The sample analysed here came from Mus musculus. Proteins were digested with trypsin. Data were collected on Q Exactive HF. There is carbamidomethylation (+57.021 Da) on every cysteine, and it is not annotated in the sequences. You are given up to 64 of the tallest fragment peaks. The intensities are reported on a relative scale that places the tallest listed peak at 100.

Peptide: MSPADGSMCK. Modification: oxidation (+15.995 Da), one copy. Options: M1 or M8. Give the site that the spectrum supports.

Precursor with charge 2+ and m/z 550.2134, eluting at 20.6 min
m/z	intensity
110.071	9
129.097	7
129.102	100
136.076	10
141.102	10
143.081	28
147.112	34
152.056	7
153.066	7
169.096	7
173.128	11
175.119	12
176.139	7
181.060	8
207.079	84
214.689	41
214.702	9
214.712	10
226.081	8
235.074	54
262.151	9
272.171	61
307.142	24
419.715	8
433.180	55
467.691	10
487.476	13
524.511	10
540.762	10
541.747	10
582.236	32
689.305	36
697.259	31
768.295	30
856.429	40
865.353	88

The signal assigned to b2+ at 235.074, y8++ at 433.180 and y8+ at 865.353 is compatible with M1 and not with M8. The modification lies on M1, hence M(ox)SPADGSMCK.

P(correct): 99%
Interpreted peaks: 129.102 -> y1-H2O+, 141.102 -> int(PA-CO), 147.112 -> y1+, 169.096 -> int(PA), 207.079 -> a2+, 235.074 -> b2+, 307.142 -> y2+, 433.180 -> y8++, 467.691 -> y9-H2O++, 582.236 -> y5+, 697.259 -> y6+, 768.295 -> y7+, 865.353 -> y8+